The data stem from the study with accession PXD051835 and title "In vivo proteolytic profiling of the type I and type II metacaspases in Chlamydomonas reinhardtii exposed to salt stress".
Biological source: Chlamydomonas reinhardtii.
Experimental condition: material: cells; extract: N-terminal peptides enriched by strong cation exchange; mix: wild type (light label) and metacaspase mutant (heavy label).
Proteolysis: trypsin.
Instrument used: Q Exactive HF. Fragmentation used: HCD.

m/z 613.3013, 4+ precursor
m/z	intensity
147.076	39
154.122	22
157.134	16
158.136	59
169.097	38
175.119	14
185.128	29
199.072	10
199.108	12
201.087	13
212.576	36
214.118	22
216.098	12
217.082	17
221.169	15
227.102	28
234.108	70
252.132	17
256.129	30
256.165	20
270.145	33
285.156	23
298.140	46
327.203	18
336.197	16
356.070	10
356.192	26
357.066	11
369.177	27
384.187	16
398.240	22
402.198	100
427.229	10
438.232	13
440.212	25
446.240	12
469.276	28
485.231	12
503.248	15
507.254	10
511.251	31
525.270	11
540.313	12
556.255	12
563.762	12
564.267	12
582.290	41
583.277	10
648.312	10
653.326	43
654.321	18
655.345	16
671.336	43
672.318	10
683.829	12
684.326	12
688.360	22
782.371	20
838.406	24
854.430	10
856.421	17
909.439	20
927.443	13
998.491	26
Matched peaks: 147.076 y1 | 157.134 a2 | 169.097 int. AP | 185.128 b2 | 199.108 int. TP | 201.087 int. EA | 214.118 int. AAA | 216.098 y2-H2O | 217.082 y2-NH3 | 227.102 int. PE | 234.108 y2 | 252.132 int. PAT-H2O | 256.129 int. PAS | 256.165 b3 | 270.145 int. PAT | 285.156 int. AAAA | 298.140 int. APE | 327.203 b4 | 369.177 int. AAPE | 384.187 y4-H2O | 398.240 b5 | 402.198 y4 | 438.232 int. PATPA | 440.212 int. PEAAA | 469.276 b6 | 485.231 y5-H2O | 503.248 y5 | 511.251 int. PEAAAA | 525.270 int. PATPAS | 540.313 b7 | 653.326 y7-H2O | 655.345 b8 | 671.336 y7 | 782.371 y8-H2O | 838.406 b11-H2O | 856.421 b11 | 909.439 b12-H2O | 998.491 b13
Candidate sequences:
  LAAAAAADGGSAAPEAAAAAAEPATPASQ (confidence 99%)
Modifications: none; Mass error: +1.6 ppm; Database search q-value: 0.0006; Protein's organism: Chlamydomonas reinhardtii